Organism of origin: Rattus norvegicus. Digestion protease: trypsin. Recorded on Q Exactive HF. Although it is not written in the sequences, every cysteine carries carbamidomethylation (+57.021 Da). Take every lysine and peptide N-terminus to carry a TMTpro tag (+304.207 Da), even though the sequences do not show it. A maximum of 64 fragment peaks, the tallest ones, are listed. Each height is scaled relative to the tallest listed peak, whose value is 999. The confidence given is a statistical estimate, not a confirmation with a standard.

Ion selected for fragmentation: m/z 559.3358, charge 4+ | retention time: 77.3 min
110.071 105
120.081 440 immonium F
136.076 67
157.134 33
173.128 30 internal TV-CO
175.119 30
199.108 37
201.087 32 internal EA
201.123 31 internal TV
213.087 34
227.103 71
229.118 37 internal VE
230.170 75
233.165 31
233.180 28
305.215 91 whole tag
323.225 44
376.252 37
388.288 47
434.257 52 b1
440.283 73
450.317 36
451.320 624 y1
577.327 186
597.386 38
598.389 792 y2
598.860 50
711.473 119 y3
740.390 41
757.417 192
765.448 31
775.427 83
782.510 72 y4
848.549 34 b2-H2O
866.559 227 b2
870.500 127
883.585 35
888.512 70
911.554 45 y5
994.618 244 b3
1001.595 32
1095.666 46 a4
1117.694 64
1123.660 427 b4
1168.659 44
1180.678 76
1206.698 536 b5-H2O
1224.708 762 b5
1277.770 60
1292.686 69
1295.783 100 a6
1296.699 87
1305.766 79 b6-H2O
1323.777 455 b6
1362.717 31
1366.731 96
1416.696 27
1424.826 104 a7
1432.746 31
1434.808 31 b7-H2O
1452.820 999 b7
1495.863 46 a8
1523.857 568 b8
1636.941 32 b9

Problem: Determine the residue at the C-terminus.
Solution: Lysine, K.

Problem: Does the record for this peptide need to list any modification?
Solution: No, none to report.

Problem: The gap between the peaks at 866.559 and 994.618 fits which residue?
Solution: The match is glutamine (Q): gap 128.059, residue mass 128.059.

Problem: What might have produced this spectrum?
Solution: EKQETVEALFK
ID confidence: 0.99

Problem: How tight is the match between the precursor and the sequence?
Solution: The mass error is +0.1 ppm, as the calculated m/z is 559.3358.